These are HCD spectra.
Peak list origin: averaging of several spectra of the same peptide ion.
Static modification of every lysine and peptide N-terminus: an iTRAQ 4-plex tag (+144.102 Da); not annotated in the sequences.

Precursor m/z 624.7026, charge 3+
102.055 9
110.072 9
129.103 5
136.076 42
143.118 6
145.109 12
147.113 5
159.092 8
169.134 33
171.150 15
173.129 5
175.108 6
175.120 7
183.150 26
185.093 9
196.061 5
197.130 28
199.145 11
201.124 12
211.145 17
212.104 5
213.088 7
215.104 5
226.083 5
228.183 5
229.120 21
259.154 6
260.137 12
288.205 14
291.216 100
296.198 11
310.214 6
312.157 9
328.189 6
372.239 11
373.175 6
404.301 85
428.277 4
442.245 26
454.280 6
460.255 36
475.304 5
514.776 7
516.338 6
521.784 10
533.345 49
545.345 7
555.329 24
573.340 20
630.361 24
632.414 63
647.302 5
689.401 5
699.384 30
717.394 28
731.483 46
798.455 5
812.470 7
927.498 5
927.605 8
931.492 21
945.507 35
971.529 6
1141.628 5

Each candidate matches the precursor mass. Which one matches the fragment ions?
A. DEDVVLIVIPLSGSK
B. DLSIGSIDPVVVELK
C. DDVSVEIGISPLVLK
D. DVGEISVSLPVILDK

The answer is B.

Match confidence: high
Labelled peaks: y1 (291.216), y2 (404.301), y3 (533.345), y4 (632.414), y5 (731.483), y7 (927.605), b1 (260.137), b3 (460.255), b4 (573.340), b5 (630.361), b6 (717.394), b8 (945.507), b10 (1141.628), b3-H2O (442.245), b4-H2O (555.329), b6-H2O (699.384), b7-H2O (812.470), b8-H2O (927.498), a4 (545.345), a6 (689.401), int(PV-CO) (169.134), int(VV-CO) (171.150), int(LS-CO) (173.129), int(DP-CO) (185.093), int(PV) (197.130), int(VV) (199.145), int(LS) (201.124), int(DP) (213.088), int(ID) (229.120), int(PVV) (296.198), int(DPV) (312.157), int(VVE) (328.189), int(GSID) (373.175), Imm-E (102.055), cleaved tag (145.109)